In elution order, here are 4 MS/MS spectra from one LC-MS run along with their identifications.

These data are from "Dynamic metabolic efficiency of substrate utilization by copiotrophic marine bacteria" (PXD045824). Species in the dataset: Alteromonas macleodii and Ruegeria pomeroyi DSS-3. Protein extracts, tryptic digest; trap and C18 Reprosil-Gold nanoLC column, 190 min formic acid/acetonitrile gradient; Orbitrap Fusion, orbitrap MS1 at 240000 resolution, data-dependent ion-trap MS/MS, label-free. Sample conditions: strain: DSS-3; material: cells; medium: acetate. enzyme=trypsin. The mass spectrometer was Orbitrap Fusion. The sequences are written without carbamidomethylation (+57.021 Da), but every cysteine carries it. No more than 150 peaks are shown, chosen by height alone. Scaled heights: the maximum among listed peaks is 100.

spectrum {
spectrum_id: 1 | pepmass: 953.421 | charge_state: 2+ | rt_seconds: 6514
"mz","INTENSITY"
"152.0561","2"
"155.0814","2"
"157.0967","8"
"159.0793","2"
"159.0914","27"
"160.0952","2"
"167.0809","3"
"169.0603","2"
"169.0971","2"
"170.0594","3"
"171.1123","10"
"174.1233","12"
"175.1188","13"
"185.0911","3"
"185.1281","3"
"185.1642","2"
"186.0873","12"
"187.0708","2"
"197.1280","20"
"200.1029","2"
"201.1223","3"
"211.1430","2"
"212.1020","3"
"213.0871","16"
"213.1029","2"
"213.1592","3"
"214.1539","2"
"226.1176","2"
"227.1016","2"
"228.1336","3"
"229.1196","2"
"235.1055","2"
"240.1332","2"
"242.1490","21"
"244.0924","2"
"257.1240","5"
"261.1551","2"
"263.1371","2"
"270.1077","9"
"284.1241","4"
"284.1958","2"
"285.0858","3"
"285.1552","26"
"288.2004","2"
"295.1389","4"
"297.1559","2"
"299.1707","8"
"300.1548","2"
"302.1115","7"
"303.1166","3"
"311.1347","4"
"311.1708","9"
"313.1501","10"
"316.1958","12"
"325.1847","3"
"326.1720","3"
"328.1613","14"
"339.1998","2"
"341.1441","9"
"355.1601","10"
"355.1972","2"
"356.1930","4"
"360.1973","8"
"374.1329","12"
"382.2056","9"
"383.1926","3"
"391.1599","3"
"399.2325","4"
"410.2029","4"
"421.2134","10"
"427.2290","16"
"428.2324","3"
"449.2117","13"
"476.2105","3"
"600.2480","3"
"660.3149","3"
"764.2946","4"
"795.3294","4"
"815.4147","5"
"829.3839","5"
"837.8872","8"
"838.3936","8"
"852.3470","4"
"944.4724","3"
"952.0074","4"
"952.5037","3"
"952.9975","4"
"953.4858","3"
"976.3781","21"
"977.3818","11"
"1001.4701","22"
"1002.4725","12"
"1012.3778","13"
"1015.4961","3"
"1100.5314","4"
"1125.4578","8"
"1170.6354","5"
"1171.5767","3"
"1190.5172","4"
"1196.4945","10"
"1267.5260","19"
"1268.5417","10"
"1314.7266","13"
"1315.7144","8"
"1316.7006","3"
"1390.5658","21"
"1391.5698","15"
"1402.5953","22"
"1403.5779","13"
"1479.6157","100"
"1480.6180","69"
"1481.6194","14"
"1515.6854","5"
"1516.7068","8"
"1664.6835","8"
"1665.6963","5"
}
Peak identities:
* 159.0914 = imm W
* 160.0952 = imm W isotope
* 187.0708 = y_2-H2O
* 212.1020 = internal GGP
* 214.1539 = a_3
* 228.1336 = internal AVG
* 242.1490 = b_3
* 284.1241 = internal PDA
* 285.1552 = internal VGQ
* 299.1707 = b_4
* 341.1441 = internal QPD
* 355.1601 = internal PDAA
* 356.1930 = internal AVGQ
* 382.2056 = internal VGQP
* 391.1599 = y_3
* 399.2325 = a_5
* 410.2029 = b_5-NH3
* 427.2290 = b_5
* 428.2324 = b_5 isotope
* 795.3294 = y_7
* 852.3470 = y_8
* 1012.3778 = y_9
* 1125.4578 = y_10
* 1196.4945 = y_11
* 1267.5260 = y_12
* 1402.5953 = b_15
* 1479.6157 = y_14
* 1480.6180 = y_14 isotope
* 1481.6194 = y_14 2nd isotope
* 1515.6854 = b_16
* 1664.6835 = y_16
* 1665.6963 = y_16 isotope
Peptide: AAVGQPDAAICGGPDIWDA with a sodium ion in place of a proton (+21.982 Da); the site is not settled
Confidence: good, 90%
Alternatives: nothing close
Organism: Ruegeria pomeroyi
Observed mass: 1904.827 Da

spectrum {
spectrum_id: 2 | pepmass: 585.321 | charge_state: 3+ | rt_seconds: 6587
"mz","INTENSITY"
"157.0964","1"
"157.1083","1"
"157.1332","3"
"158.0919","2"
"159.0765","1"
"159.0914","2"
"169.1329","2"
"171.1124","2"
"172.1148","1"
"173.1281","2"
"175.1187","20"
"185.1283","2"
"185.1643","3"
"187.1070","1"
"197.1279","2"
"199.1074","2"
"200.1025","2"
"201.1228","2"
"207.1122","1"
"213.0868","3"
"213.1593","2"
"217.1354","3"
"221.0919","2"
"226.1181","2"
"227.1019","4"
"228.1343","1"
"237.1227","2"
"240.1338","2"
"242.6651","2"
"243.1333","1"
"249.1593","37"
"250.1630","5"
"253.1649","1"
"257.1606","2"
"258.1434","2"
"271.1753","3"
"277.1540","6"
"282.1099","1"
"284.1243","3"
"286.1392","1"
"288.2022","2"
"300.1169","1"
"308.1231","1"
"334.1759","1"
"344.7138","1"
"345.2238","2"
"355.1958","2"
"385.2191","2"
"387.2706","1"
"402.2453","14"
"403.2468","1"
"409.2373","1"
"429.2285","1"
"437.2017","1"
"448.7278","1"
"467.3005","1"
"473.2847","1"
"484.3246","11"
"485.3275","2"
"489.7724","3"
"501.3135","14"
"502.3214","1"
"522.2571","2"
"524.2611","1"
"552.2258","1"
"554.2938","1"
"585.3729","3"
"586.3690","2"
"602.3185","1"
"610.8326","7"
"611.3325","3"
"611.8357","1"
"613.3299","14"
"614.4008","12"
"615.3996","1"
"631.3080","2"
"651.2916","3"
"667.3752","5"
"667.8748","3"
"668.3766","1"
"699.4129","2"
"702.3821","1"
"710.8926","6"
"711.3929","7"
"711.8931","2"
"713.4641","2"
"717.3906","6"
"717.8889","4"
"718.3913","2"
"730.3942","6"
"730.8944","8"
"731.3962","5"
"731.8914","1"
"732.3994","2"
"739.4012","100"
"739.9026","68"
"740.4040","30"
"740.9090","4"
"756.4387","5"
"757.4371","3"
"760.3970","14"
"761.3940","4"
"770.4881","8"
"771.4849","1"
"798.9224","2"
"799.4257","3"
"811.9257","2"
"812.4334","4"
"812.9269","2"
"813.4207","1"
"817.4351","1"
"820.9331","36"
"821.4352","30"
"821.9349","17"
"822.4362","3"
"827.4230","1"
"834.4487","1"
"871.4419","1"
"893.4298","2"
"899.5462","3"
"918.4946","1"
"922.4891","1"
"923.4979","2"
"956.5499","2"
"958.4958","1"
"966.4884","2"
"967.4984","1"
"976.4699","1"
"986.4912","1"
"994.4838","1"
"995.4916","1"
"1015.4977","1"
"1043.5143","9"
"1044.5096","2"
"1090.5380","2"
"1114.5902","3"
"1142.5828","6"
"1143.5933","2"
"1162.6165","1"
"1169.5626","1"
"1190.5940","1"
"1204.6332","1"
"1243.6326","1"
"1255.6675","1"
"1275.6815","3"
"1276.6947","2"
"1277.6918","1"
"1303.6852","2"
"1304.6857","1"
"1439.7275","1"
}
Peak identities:
* 157.0964 = internal VG
* 157.1083 = y_1-H2O
* 158.0919 = y_1-NH3
* 169.1329 = internal PV-CO
* 171.1124 = internal TP-CO
* 173.1281 = internal SI-CO
* 175.1187 = y_1
* 185.1643 = internal VI-CO
* 197.1279 = internal PV
* 199.1074 = internal TP
* 201.1228 = internal SI
* 213.1593 = internal VI
* 221.0919 = internal YG
* 240.1338 = internal GSI-H2O
* 242.6651 = y_4 2+
* 249.1593 = a_2
* 250.1630 = a_2 isotope
* 258.1434 = internal GSI
* 271.1753 = y_2-NH3
* 277.1540 = b_2
* 288.2022 = y_2
* 308.1231 = internal YGS
* 334.1759 = b_3
* 387.2706 = y_3
* 467.3005 = y_4-NH3
* 484.3246 = y_4
* 485.3275 = y_4 isotope
* 554.2938 = y_10 2+
* 602.3185 = y_11-NH3 2+
* 610.8326 = y_11 2+
* 611.3325 = y_11 2+ isotope
* 611.8357 = y_11 2+ 2nd isotope
* 667.3752 = y_12 2+
* 667.8748 = y_12 2+ isotope
* 668.3766 = y_12 2+ 2nd isotope
* 699.4129 = y_6
* 702.3821 = y_13-NH3 2+
* 710.8926 = y_13 2+
* 711.3929 = y_13 2+ isotope
* 711.8931 = y_13 2+ 2nd isotope
* 730.3942 = y_14-H2O 2+
* 730.8944 = y_14-NH3 2+
* 731.3962 = y_14-NH3 2+ isotope
* 731.8914 = y_14-NH3 2+ 2nd isotope
* 739.4012 = y_14 2+
* 739.9026 = y_14 2+ isotope
* 740.4040 = y_14 2+ 2nd isotope
* 740.9090 = y_14 2+ 3rd isotope
* 756.4387 = y_7
* 757.4371 = y_7 isotope
* 811.9257 = y_15-H2O 2+
* 812.4334 = y_15-H2O 2+ isotope
* 820.9331 = y_15 2+
* 821.4352 = y_15 2+ isotope
* 821.9349 = y_15 2+ 2nd isotope
* 822.4362 = y_15 2+ 3rd isotope
* 956.5499 = y_9
* 1090.5380 = y_10-NH3
Peptide: LYGSILETVGNTPVIR with a sodium ion in place of a proton (+21.982 Da); the site is not settled
Confidence: good, 90%
Alternatives: nothing close
Organism: Ruegeria pomeroyi
Observed mass: 1752.941 Da

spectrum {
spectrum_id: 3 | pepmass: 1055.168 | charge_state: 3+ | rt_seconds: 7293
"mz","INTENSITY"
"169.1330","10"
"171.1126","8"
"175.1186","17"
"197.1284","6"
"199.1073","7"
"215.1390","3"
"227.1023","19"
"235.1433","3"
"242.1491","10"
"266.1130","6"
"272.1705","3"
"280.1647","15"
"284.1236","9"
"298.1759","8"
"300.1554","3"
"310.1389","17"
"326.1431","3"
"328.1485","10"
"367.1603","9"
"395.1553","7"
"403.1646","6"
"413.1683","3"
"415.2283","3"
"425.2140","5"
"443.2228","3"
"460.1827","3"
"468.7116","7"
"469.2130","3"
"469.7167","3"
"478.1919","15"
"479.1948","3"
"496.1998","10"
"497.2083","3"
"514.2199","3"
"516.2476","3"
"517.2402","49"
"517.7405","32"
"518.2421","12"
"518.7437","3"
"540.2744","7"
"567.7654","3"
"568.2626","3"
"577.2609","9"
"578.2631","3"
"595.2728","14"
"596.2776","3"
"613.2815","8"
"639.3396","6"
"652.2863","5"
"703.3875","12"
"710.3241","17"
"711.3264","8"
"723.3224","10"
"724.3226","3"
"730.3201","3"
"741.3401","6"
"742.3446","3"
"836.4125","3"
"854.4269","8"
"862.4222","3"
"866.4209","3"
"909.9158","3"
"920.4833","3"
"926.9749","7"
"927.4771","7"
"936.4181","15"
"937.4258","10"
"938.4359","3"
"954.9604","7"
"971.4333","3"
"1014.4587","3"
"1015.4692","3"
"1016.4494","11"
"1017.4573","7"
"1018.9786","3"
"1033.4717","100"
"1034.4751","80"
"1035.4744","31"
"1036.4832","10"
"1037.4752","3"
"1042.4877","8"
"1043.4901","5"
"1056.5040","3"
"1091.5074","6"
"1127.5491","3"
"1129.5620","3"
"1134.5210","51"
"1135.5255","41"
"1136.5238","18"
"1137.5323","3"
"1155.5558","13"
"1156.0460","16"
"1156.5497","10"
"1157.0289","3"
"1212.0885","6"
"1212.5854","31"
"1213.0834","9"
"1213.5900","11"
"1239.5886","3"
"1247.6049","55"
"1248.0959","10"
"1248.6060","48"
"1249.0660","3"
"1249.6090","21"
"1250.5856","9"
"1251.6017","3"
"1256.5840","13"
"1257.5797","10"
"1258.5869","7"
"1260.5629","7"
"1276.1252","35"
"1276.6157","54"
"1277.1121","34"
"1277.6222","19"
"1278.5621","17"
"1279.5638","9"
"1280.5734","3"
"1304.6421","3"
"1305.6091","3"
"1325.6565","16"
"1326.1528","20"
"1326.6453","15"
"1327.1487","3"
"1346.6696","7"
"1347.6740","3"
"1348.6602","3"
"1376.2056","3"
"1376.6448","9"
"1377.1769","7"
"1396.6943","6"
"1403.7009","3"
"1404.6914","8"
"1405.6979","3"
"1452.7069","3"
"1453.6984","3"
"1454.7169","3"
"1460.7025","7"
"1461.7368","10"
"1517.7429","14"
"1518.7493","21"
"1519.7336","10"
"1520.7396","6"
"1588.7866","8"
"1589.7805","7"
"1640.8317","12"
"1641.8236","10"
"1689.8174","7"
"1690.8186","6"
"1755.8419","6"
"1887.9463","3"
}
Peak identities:
* 169.1330 = internal PV-CO
* 171.1126 = internal TP-CO
* 175.1186 = y_1
* 197.1284 = internal PV
* 199.1073 = internal TP
* 215.1390 = internal IT
* 227.1023 = internal PE
* 242.1491 = internal GAL
* 266.1130 = b_3-H2O
* 280.1647 = internal PVT-H2O
* 284.1236 = b_3
* 298.1759 = internal PVT
* 310.1389 = internal PET-H2O
* 328.1485 = internal PET
* 395.1553 = b_4-H2O
* 413.1683 = b_4
* 468.7116 = y_7 2+
* 469.2130 = y_7 2+ isotope
* 469.7167 = y_7 2+ 2nd isotope
* 479.1948 = internal YWE
* 496.1998 = b_5-H2O
* 514.2199 = b_5
* 517.2402 = y_8 2+
* 517.7405 = y_8 2+ isotope
* 518.2421 = y_8 2+ 2nd isotope
* 518.7437 = y_8 2+ 3rd isotope
* 567.7654 = y_9 2+
* 568.2626 = y_9 2+ isotope
* 595.2728 = b_6-H2O
* 596.2776 = b_6-H2O isotope
* 613.2815 = b_6
* 652.2863 = b_7-H2O
* 710.3241 = y_5
* 711.3264 = y_5 isotope
* 723.3224 = b_8-H2O
* 724.3226 = b_8-H2O isotope
* 730.3201 = internal PPEGYW
* 741.3401 = b_8
* 742.3446 = b_8 isotope
* 836.4125 = b_9-H2O
* 854.4269 = b_9
* 936.4181 = y_7
* 937.4258 = y_7 isotope
* 938.4359 = y_7 2nd isotope
* 1014.4587 = b_10
* 1015.4692 = b_10 isotope
* 1016.4494 = y_8-NH3
* 1017.4573 = y_8-NH3 isotope
* 1018.9786 = y_19 2+
* 1033.4717 = y_8
* 1034.4751 = y_8 isotope
* 1035.4744 = y_8 2nd isotope
* 1036.4832 = y_8 3rd isotope
* 1127.5491 = b_11
* 1134.5210 = y_9
* 1135.5255 = y_9 isotope
* 1136.5238 = y_9 2nd isotope
* 1137.5323 = y_9 3rd isotope
* 1155.5558 = y_21 2+
* 1212.0885 = y_22 2+
* 1247.6049 = y_10
* 1248.6060 = y_10 isotope
* 1249.6090 = y_10 2nd isotope
* 1260.5629 = b_12-H2O
* 1276.1252 = y_24 2+
* 1276.6157 = y_24 2+ isotope
* 1277.1121 = y_24 2+ 2nd isotope
* 1277.6222 = y_24 2+ 3rd isotope
* 1278.5621 = b_12
* 1279.5638 = b_12 isotope
* 1280.5734 = b_12 2nd isotope
* 1325.6565 = y_25 2+
* 1326.1528 = y_25 2+ isotope
* 1326.6453 = y_25 2+ 2nd isotope
* 1327.1487 = y_25 2+ 3rd isotope
* 1346.6696 = y_11
* 1347.6740 = y_11 isotope
* 1403.7009 = y_12
* 1460.7025 = y_13
* 1517.7429 = y_14
* 1518.7493 = y_14 isotope
* 1588.7866 = y_15
* 1589.7805 = y_15 isotope
* 1689.8174 = y_16
* 1690.8186 = y_16 isotope
Peptide: EGPETVGALCLEPVTAGGGVITPPEGYWER with a sodium ion in place of a proton (+21.982 Da) (unlocalised)
Confidence: good, 90%
Alternatives: nothing close
Organism: Ruegeria pomeroyi
Observed mass: 3162.482 Da

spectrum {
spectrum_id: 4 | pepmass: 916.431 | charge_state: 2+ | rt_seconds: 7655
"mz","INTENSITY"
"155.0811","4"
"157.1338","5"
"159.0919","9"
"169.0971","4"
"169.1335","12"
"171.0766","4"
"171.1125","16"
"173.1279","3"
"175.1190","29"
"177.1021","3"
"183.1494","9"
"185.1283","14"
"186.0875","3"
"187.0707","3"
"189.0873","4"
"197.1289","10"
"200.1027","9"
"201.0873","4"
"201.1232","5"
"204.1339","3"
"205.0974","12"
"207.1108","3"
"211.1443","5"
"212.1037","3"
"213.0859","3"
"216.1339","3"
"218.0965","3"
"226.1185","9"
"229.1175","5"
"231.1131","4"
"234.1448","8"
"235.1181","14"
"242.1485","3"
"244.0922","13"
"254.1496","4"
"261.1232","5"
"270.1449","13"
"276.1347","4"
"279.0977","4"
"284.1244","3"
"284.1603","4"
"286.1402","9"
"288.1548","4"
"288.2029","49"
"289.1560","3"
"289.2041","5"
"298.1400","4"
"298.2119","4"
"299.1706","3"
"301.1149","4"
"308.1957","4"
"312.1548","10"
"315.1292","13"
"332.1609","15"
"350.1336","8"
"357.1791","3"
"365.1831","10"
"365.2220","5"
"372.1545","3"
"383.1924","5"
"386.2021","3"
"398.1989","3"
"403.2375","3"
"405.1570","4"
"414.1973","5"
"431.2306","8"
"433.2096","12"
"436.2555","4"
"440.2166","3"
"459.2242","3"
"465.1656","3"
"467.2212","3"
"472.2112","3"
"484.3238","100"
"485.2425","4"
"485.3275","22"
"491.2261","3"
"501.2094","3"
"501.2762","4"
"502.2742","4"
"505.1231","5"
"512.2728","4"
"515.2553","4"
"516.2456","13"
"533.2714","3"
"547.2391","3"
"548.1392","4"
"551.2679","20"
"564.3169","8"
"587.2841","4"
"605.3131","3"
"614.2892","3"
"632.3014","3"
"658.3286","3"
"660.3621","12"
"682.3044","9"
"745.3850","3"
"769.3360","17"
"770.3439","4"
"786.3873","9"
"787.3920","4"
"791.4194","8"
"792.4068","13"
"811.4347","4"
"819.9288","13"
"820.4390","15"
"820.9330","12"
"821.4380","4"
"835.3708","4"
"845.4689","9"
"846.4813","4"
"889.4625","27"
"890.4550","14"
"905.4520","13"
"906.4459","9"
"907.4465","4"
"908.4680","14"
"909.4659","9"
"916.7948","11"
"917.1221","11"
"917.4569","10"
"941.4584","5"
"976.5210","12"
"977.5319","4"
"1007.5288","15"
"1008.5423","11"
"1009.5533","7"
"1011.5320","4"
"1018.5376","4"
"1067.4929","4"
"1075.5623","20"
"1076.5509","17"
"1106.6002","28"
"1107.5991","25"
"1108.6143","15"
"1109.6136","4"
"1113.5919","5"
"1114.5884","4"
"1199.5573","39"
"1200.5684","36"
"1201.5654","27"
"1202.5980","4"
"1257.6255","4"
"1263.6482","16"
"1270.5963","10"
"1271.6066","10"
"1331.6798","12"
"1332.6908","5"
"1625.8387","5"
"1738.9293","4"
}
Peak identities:
* 159.0919 = imm W
* 177.1021 = a_2
* 205.0974 = b_2
* 216.1339 = y_2-H2O
* 234.1448 = y_2
* 365.1831 = y_3
* 433.2096 = b_4
* 551.2679 = y_4
* 614.2892 = b_7-H2O
* 632.3014 = b_7
* 682.3044 = y_5
* 769.3360 = y_6
* 770.3439 = y_6 isotope
* 1199.5573 = y_10
* 1200.5684 = y_10 isotope
* 1201.5654 = y_10 2nd isotope
* 1270.5963 = y_11
* 1271.6066 = y_11 isotope
Peptide: FGLDGAAPYAVSMWMSK as its M+1 isotope
Confidence: good, 90%
Alternatives: nothing close
Theoretical neutral mass: 1829.8481 Da
Organism: Ruegeria pomeroyi
Observed mass: 1830.847 Da (M+1 peak)